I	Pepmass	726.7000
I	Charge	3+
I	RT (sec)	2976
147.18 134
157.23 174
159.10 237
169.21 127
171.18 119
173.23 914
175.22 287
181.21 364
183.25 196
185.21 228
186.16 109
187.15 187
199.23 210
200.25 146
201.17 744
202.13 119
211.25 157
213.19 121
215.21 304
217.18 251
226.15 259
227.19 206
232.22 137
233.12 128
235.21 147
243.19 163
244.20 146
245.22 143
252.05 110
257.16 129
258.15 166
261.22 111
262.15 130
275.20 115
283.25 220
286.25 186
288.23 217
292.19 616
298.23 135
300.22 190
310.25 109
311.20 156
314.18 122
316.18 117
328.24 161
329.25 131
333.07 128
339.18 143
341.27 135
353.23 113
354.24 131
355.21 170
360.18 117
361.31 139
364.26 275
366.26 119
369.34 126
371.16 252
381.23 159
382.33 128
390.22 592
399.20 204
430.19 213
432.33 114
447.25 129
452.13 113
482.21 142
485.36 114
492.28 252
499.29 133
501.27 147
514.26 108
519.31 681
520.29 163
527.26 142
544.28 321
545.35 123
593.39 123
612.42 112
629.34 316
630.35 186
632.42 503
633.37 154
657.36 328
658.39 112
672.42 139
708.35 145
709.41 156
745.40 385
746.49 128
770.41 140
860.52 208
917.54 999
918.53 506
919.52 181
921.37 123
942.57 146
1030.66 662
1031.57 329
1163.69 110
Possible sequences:
  SLYQPQGM(ox)NILGDLIEGTGR, 0.99
Precursor mass error: -0.2 ppm; Matched intensity: 41%; Bond coverage: 13 of 19; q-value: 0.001; Protein: Hexamerin 110 (Hex110, A0A7M6UMR7); Residues: 368-387; Organism: Apis mellifera; Order taken from the database: S1-L2, P5-M8, N9-I10, G17-T18
What each peak is:
173.23,a(2)
175.22,y(1)
201.17,b(2)
215.21,y(2)-NH3
232.22,y(2)
316.18,y(3)-NH3
364.26,b(3)
390.22,y(4)
492.28,b(4)
501.27,y(5)-H2O
519.31,y(5)
520.29,y(5) isotope
629.34,y(12)++
632.42,y(6)
633.37,y(6) isotope
745.40,y(7)
746.49,y(7) isotope
860.52,y(8)
917.54,y(9)
918.53,y(9) isotope
921.37,b(8)
1030.66,y(10)
1031.57,y(10) isotope

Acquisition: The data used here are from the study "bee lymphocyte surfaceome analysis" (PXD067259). Sample: Apis mellifera. Cleavage enzyme: trypsin. Instrument: Orbitrap Exploris 240, HCD. Expect fragment mass errors of up to 0.5 m/z.